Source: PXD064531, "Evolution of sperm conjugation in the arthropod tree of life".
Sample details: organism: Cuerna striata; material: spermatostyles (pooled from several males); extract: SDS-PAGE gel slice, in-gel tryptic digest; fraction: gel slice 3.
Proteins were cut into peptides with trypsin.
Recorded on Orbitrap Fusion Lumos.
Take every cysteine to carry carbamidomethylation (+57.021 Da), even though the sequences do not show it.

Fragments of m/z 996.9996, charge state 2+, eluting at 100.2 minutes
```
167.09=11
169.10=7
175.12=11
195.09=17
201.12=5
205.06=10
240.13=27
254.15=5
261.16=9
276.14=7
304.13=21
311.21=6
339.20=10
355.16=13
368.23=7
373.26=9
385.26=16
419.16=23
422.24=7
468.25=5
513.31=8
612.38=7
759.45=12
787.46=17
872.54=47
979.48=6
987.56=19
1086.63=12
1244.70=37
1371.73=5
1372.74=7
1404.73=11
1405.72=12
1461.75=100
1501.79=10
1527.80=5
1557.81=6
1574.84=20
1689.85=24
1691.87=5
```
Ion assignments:
m/z 175.12: y1 +R
m/z 385.26: y3 +PI
m/z 513.31: y4 +Q
m/z 612.38: y5 +V
m/z 759.45: y6 +F
m/z 872.54: y7 +L
m/z 987.56: y8 +D
m/z 1086.63: y9 +V
m/z 1244.70: y11 +GT
m/z 1404.73: y12 +C
m/z 1461.75: y13 +G
m/z 1574.84: y14 +I
m/z 1689.85: y15 +D
m/z 205.06: b2 +M(+15.99)G
m/z 304.13: b3 +V
m/z 419.16: b4 +D
m/z 368.23: y3-NH3
m/z 1557.81: y14-NH3
m/z 240.13: b3-CH4SO
m/z 355.16: b4-CH4SO
m/z 468.25: b5-CH4SO
m/z 276.14: a3
m/z 201.12: int(TV)
m/z 339.20: int(QPI)
Potential peptides: {"M(+15.99)GVDIGCGTVDLFVQPIR": "99%"}
Molecular formula: C86H141N23O27S2; Monoisotopic mass: 1991.9809 Da; Precursor mass error: +1.9 ppm; Bond coverage: 14 of 17; Neutral mass: 1991.985 Da; Stretches of unproven order: M1-G2, G8-T9, P16-I17